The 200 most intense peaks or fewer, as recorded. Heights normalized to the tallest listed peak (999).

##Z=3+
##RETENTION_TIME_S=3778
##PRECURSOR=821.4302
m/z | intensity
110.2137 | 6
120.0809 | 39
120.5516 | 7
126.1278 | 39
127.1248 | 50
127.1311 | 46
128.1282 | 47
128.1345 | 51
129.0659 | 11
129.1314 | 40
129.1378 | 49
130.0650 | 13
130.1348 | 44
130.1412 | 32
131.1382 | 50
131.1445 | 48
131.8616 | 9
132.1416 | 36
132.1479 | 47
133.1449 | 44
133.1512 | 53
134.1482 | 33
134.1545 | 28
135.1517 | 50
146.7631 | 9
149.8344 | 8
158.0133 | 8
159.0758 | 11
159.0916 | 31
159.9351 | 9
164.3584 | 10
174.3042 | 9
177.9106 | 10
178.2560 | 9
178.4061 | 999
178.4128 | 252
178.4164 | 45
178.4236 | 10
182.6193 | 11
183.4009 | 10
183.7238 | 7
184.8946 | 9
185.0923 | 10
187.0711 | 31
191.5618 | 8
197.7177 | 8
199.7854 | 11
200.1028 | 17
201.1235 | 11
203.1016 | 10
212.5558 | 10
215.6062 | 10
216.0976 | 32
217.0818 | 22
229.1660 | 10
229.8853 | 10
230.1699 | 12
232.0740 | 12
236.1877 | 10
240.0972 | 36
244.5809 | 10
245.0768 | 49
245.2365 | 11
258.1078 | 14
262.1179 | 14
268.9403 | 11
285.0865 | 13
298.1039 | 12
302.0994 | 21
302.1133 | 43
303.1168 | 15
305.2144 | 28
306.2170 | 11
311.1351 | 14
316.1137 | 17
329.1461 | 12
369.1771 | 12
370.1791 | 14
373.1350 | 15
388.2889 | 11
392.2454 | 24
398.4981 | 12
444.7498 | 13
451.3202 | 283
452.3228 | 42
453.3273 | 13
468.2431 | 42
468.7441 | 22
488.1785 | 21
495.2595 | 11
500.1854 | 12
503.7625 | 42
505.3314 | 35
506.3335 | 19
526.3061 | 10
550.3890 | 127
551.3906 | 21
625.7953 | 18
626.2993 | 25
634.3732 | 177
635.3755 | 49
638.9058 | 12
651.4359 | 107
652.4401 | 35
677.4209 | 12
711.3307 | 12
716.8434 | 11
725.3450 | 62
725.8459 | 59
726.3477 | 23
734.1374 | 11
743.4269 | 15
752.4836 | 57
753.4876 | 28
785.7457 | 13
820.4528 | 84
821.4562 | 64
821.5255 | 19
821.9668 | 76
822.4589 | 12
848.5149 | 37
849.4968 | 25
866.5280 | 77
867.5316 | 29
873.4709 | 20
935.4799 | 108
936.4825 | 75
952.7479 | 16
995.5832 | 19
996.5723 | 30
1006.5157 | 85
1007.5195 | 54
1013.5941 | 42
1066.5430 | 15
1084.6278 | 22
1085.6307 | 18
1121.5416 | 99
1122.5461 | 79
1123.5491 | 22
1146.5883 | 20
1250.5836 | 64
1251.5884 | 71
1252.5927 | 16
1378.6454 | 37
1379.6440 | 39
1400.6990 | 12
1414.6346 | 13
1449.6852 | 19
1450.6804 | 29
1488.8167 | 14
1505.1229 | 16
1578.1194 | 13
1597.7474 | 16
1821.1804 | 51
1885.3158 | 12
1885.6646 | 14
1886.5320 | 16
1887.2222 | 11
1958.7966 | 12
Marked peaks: 451.3202: y(1) +K(+304.21), 550.3890: y(2) +V, 651.4359: y(3) +T, 752.4836: y(4) +T, 866.5280: y(5) +N, 1013.5941: y(6) +F, 1084.6278: y(7) +A, 392.2454: b(1) +(+304.21)-S, 505.3314: b(2) +L, 634.3732: b(3) +E, 935.4799: b(5) +WD, 1006.5157: b(6) +A, 1121.5416: b(7) +D, 1250.5836: b(8) +E, 1378.6454: b(9) +Q, 1449.6852: b(10) +A, 848.5149: y(5)-18, 849.4968: y(5)-17, 995.5832: y(6)-18, 996.5723: y(6)-17, 298.1039: ADE-18 internal, 302.0994: DAD internal, 311.1351: EQA-18 internal, 316.1137: ADE internal, 329.1461: EQA internal, 373.1350: DEQ internal, 488.1785: WDAD internal, 120.0809: imm. F, 159.0916: imm. W, 305.2144: whole tag, 126.1278: reporter, 127.1248: reporter, 127.1311: reporter, 128.1282: reporter, 128.1345: reporter, 129.1314: reporter, 129.1378: reporter, 130.1348: reporter, 130.1412: reporter, 131.1382: reporter, 131.1445: reporter, 132.1416: reporter, 132.1479: reporter, 133.1449: reporter, 133.1512: reporter, 134.1482: reporter, 134.1545: reporter, 135.1517: reporter, 306.2170: whole tag isotope, 452.3228: y(1) isotope, 453.3273: y(1) 2nd isotope, 506.3335: b(2) isotope, 551.3906: y(2) isotope, 635.3755: b(3) isotope, 652.4401: y(3) isotope, 753.4876: y(4) isotope, 867.5316: y(5) isotope, 936.4825: b(5) isotope, 1007.5195: b(6) isotope, 1085.6307: y(7) isotope, 1122.5461: b(7) isotope, 1123.5491: b(7) 2nd isotope, 1251.5884: b(8) isotope, 1252.5927: b(8) 2nd isotope, 1379.6440: b(9) isotope, 1450.6804: b(10) isotope
Sequence: (+304.21)-SLEWDADEQAFNTTVK(+304.21) (99%)
Modified residues: a TMTpro tag on the N-terminus and a TMTpro tag on K16
Monoisotopic mass: 2461.2622 Da
Intensity explained: 52%
Bond coverage: 14 of 15
Protein: eIF-2-alpha kinase GCN2 (EIF2AK4, Q9P2K8)
Location: 1589-1604
Organism: Homo sapiens
Observed mass: 2461.269 Da
Cleavage: one end was not made by the enzyme

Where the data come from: Sample source (organism): Homo sapiens. Sample conditions: strain: HCT116; material: cell lysate; extract: soluble fraction after 48-58 °C heat gradient; multiplexed treatments: water control, O-acetyl-ADP-ribose, ADP-ribose, nicotinamide, NAD, AMP (1 mM each). Protease: trypsin. Instrument: Orbitrap Fusion Lumos, HCD.